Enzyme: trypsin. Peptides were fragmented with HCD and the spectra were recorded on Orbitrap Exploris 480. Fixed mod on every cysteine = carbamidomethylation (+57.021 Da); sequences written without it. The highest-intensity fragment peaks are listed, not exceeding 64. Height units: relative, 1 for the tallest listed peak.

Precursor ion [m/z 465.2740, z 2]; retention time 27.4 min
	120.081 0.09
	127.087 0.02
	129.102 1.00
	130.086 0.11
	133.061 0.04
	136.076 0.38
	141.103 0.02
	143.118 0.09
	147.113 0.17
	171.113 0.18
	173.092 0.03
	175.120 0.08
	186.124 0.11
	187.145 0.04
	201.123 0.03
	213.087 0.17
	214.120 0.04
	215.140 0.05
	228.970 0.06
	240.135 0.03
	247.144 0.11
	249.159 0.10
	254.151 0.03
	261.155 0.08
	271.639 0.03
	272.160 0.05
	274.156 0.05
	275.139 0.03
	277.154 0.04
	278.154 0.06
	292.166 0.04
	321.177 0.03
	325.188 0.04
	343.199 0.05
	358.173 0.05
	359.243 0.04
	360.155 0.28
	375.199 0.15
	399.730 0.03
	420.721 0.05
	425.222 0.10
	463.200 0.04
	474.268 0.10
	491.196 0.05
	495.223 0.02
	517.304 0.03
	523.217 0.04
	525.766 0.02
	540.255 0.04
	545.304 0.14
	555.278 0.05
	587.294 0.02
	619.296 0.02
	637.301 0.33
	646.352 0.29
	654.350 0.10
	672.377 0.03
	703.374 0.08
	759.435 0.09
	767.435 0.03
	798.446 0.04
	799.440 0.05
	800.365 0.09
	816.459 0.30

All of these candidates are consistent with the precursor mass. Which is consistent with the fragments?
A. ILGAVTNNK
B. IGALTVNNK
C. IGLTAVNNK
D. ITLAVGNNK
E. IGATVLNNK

C

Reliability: near certain
Fragment annotation: 129.102: y1-H2O, 130.086: y1-NH3, 143.118: a2, 147.113: y1, 171.113: b2, 254.151: int(GLT-H2O), 261.155: y2, 272.160: int(GLT), 343.199: int(GLTA), 358.173: y3-NH3, 375.199: y3, 399.730: y8-H2O^2+, 474.268: y4, 545.304: y5, 646.352: y6, 759.435: y7, 798.446: y8-H2O, 816.459: y8